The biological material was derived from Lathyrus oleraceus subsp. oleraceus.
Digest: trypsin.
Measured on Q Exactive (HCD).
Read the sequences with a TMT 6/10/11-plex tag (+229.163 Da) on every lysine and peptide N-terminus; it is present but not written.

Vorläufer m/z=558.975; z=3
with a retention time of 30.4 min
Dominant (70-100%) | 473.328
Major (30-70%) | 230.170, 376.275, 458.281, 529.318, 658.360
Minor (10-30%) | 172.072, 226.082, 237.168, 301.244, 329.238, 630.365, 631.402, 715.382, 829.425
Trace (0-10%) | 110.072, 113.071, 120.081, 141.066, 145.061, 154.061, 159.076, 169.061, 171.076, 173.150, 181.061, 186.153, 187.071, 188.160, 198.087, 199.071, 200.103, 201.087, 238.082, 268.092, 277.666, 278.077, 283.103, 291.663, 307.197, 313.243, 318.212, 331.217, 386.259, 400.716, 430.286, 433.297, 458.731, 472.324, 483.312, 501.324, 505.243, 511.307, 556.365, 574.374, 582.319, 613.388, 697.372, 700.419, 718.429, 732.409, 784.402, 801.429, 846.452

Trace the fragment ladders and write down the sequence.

Precursor (3+) at m/z 558.975: neutral mass 1673.903 Da.

y series | from C-terminus | start H2O + H+ (19.018):
y1 376.275: +357.257 = K(+229.16)
y2 473.328: +97.053 = P
y3 574.374: +101.046 = T
y4 631.402: +57.028 = G
y5 718.429: +87.027 = S
Last y ion to MH+: 956.48 = unidentified residues

For the b series, read from the N-terminus and start from a proton (1.007):
b1 329.238: +328.231 = V with the terminal +229.16
b2 458.281: +129.043 = E
b3 529.318: +71.037 = A
b4 658.360: +129.042 = E
b5 715.382: +57.022 = G
b6 829.425: +114.043 = N

From b 829.425, y 718.429 and the neutral mass: 128.06 = Q

Peptide: VEAEGNQSGTPK | calculated mass: 1673.899 Da.

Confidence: almost certain, 99%
Annotated peaks: 141.066 = int GT-18; 145.061 = int SG; 159.076 = int GT; 169.061 = int EG-18; 172.072 = int GN; 187.071 = int EG; 201.087 = int EA; 230.170 = tag ion; 237.168 = y2(2+); 301.244 = a1; 307.197 = y4-18(2+); 329.238 = b1; 376.275 = y1; 430.286 = a2; 458.281 = b2; 473.328 = y2; 501.324 = a3; 511.307 = b3-18; 529.318 = b3; 556.365 = y3-18; 574.374 = y3; 613.388 = y4-18; 630.365 = a4; 631.402 = y4; 658.360 = b4; 697.372 = b5-18; 700.419 = y5-18; 715.382 = b5; 718.429 = y5; 801.429 = a6; 829.425 = b6